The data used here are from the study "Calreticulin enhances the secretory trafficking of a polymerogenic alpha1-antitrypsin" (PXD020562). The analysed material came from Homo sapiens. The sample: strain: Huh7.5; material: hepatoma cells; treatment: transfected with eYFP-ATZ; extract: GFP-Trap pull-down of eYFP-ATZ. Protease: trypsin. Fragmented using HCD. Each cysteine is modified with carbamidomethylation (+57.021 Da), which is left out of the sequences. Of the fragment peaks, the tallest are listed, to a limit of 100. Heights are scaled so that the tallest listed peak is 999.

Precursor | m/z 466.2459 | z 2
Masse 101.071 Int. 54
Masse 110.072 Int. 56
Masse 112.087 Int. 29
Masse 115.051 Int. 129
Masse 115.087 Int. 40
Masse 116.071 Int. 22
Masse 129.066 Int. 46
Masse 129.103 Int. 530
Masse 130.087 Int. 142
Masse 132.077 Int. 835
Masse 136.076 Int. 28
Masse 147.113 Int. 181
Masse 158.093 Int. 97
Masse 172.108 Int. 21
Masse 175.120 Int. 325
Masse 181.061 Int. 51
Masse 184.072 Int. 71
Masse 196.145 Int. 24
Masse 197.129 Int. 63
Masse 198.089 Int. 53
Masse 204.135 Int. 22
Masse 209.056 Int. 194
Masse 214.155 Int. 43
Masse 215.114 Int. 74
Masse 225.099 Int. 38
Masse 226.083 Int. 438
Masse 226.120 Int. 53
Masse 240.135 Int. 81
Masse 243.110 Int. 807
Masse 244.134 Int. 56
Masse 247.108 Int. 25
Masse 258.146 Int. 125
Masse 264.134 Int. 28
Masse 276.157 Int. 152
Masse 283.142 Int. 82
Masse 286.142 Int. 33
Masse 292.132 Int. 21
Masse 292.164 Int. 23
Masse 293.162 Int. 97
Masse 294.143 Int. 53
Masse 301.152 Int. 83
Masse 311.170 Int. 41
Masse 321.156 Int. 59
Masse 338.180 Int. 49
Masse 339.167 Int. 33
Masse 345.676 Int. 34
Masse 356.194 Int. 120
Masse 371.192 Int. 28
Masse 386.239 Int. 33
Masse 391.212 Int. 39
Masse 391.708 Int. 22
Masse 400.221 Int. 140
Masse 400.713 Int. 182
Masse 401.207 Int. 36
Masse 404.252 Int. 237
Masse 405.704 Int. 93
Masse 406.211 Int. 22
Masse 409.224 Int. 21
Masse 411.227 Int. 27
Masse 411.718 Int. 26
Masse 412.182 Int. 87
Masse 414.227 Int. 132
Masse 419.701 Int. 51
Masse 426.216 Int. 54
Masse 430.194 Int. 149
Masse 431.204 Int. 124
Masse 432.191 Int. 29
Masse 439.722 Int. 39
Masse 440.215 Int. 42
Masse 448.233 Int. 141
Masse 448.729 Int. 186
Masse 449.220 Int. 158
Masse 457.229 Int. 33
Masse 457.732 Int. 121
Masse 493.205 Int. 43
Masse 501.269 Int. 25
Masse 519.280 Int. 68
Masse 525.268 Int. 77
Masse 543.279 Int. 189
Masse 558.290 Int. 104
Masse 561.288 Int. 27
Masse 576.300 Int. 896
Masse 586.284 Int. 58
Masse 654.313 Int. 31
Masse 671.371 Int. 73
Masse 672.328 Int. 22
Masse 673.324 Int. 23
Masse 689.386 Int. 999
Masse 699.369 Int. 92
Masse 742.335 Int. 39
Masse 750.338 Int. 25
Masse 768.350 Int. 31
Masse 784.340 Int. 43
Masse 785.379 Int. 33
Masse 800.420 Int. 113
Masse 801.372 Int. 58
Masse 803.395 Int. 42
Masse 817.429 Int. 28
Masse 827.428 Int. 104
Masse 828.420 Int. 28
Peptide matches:
- NQIGDKEK [99%]
Modifications: none
Monoisotopic mass: 930.4771 Da
Precursor mass error: +0.2 ppm
Explained intensity: 54%
Bonds covered: 7 of 7
Protein: Endoplasmic reticulum chaperone BiP (HSPA5, P11021)
Protein's organism: Homo sapiens
Precursor neutral mass: 930.477 Da
Peak annotations:
Imm-Q: 101.071
y1-H2O: 129.103
y1-NH3: 130.087
y1: 147.113
a2: 215.114
b2-H2O: 225.099
b2-NH3: 226.083
b2: 243.110
y2-H2O: 258.146
y2: 276.157
IGD internal: 286.142
GDK internal: 301.152
b3-H2O: 338.180
b3-NH3: 339.167
b3: 356.194
y3-H2O: 386.239
y7-H2O++: 400.221
y7-NH3++: 400.713
y3: 404.252
y7++: 409.224
GDKE internal: 430.194
parent-NH3++: 457.732
y4-H2O: 501.269
y4: 519.280
y5-H2O: 558.290
y5: 576.300
y6-H2O: 671.371
y6: 689.386
b7-NH3: 768.350
b7: 785.379
y7-NH3: 800.420